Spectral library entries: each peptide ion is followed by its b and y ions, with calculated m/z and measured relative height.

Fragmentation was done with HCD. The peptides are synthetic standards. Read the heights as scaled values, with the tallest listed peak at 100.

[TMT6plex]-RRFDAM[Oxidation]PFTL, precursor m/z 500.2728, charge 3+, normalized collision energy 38
(132.102, 34) [y1]
(233.150, 26) [y2]
(271.690, 4) [b2^2]
(345.224, 3) [b3^2]
(380.218, 1) [y3]
(386.271, 1) [b1]
(402.738, 84) [b4^2]
(438.256, 36) [b5^2]
(511.774, 100) [b6^2]
(560.300, 7) [b7^2]
(633.834, 12) [b8^2]
(804.468, 1) [b4]

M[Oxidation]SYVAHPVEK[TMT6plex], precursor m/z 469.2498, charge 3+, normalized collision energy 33
(235.075, 10) [b2]
(351.223, 32) [y4^2]
(376.276, 16) [y1]
(398.138, 5) [b3]
(419.753, 18) [y5^2]
(455.271, 17) [y6^2]
(504.806, 34) [y7^2]
(505.318, 48) [y2]
(568.244, 3) [b5]
(586.337, 23) [y8^2]
(604.387, 16) [y3]
(629.853, 10) [y9^2]
(701.440, 100) [y4]
(705.302, 2) [b6]
(838.498, 4) [y5]

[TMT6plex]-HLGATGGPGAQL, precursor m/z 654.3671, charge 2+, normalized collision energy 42
(132.102, 11) [y1]
(260.160, 9) [y2]
(367.229, 71) [b1]
(383.724, 23) [b6^2]
(412.235, 65) [b7^2]
(480.313, 40) [b2]
(489.272, 36) [b9^2]
(537.335, 41) [b3]
(608.372, 51) [b4]
(709.419, 20) [b5]
(766.441, 32) [b6]
(823.462, 100) [b7]
(977.537, 19) [b9]

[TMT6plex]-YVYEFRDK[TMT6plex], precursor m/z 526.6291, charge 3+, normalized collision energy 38
(324.206, 1) [y3^2]
(376.276, 25) [y1]
(393.234, 21) [b1]
(397.740, 100) [y4^2]
(491.303, 31) [y2]
(492.302, 40) [b2]
(543.793, 4) [y6^2]
(544.292, 8) [b6^2]
(593.327, 11) [y7^2]
(601.806, 11) [b7^2]
(655.365, 27) [b3]
(784.408, 42) [b4]
(931.476, 3) [b5]

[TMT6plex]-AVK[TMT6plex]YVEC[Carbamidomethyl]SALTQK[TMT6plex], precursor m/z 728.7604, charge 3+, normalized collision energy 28
(301.207, 10) [b1]
(376.276, 33) [y1]
(379.270, 10) [b3^2]
(400.276, 10) [b2]
(460.802, 24) [b4^2]
(504.334, 33) [y2]
(510.336, 48) [b5^2]
(574.858, 52) [b6^2]
(605.382, 67) [y3]
(654.873, 33) [b7^2]
(698.389, 57) [b8^2]
(718.466, 43) [y4]
(733.908, 100) [b9^2]
(789.503, 19) [y5]
(790.450, 67) [b10^2]
(840.973, 24) [b11^2]
(876.535, 14) [y6]
(893.003, 10) [y11^2]
(905.003, 5) [b12^2]
(942.537, 5) [y12^2]
(1036.566, 14) [y7]
(1165.608, 10) [y8]

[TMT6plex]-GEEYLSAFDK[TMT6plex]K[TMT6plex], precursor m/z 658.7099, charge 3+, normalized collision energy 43
(287.192, 31) [b1]
(367.270, 100) [y2^2]
(376.276, 64) [y1]
(416.234, 52) [b2]
(424.784, 7) [y3^2]
(498.318, 8) [y4^2]
(533.837, 7) [y5^2]
(545.277, 98) [b3]
(577.353, 3) [y6^2]
(633.895, 8) [y7^2]
(708.340, 66) [b4]
(715.426, 6) [y8^2]
(733.534, 22) [y2]
(779.948, 3) [y9^2]
(799.927, 3) [b10^2]
(821.424, 32) [b5]
(844.469, 2) [y10^2]
(848.561, 8) [y3]
(908.456, 30) [b6]
(979.493, 10) [b7]
(995.629, 7) [y4]
(1066.666, 2) [y5]
(1126.562, 3) [b8]
(1153.698, 4) [y6]
(1241.589, 1) [b9]